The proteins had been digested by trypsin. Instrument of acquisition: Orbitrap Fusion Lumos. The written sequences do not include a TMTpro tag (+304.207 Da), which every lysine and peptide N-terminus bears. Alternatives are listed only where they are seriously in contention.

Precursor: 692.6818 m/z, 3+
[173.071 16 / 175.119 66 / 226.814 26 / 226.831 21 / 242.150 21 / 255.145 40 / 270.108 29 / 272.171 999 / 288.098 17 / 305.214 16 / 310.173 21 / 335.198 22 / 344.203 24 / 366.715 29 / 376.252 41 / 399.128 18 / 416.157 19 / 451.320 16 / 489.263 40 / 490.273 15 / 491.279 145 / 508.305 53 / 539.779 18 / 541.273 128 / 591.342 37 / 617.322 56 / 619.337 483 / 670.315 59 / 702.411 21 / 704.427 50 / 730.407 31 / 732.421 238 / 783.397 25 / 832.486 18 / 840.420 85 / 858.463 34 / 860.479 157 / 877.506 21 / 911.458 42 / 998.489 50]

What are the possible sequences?
  ADQIQW(+31.99)SAGIEPGDPR 0.90

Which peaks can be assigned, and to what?
272.171: y2
619.337: b3
732.421: b4
860.479: b5
491.279: b2
541.273: y5
840.420: y8
175.119: y1
670.315: y6
998.489: y10
704.427: a4
911.458: y9
376.252: b1
255.145: y2-NH3
591.342: a3
270.108: int(PGD)
783.397: y7
242.150: int(QI)
832.486: a5
305.214: tag ion

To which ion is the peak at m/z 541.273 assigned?
The annotation at m/z 541.273 is y5, which stands for the last 5 residues (PGDPR), charge 1+.

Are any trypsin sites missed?
None.

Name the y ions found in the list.
y1, y2, y5, y6, y7, y8, y9 and y10.

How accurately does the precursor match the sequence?
Against the calculated m/z of 692.6821, the error is -0.4 ppm.